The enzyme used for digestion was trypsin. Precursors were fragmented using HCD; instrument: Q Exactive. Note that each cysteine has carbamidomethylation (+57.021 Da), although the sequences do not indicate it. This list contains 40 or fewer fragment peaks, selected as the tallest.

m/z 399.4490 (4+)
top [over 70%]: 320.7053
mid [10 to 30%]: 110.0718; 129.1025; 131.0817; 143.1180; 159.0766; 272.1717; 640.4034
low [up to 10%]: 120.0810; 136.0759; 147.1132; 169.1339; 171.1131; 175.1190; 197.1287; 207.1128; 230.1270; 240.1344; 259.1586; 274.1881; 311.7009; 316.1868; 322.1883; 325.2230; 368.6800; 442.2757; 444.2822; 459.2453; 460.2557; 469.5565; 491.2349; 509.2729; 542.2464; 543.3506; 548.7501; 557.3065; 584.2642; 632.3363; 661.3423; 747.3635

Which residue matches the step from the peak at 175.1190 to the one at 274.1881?
Observed difference: 99.0691. Matching residue: valine (V). Residue mass: 99.0684.

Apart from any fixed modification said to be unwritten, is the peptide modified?
Yes: deamidation on N6.

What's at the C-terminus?
It is arginine (R).

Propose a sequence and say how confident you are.
* AVEKAN(+0.98)SFDDDKVR: very high

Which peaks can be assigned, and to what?
y1 = 175.1190, y2 = 274.1881, y4(2+) = 259.1586, y5 = 632.3363, y6 = 747.3635, y8(2+) = 491.2349, y9(2+) = 548.7501, y10(2+) = 584.2642, b2 = 171.1131, a2 = 143.1180, F immonium = 120.0810